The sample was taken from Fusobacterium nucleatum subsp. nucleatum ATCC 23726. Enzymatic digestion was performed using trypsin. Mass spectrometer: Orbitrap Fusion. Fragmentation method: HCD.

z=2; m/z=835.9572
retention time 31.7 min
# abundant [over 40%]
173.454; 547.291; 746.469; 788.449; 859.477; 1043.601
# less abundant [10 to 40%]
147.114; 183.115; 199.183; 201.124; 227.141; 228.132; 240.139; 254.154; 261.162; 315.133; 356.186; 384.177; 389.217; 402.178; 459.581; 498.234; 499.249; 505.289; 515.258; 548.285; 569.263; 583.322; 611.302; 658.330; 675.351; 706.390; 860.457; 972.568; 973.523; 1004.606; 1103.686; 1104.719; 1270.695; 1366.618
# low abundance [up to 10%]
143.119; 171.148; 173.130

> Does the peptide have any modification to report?
Negative.

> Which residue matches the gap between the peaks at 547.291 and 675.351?
The match is glutamine (Q): gap 128.060, residue mass 128.059.

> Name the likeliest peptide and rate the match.
  ISAENIALALQGTGANK (confidence 99%)

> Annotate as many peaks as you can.
147.11 is y1, 261.16 is y2, 389.22 is y4, 547.29 is y6, 675.35 is y7, 788.45 is y8, 859.48 is y9, 972.57 is y10, 1043.60 is y11, 1270.70 is y13, 201.12 is b2, 515.26 is b5, 658.33 is y7-NH3, 183.12 is b2-H2O, 254.15 is b3-H2O, 498.23 is b5-NH3, 611.30 is b6-NH3, 173.13 is a2, 315.13 is int(AEN)

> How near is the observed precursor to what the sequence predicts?
The m/z should be 835.9572 in theory, so the error is 0.0 ppm.

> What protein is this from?
Outer membrane autotransporter barrel domain protein (HMPREF0397_1639, D5REK4), residues 1794 to 1810.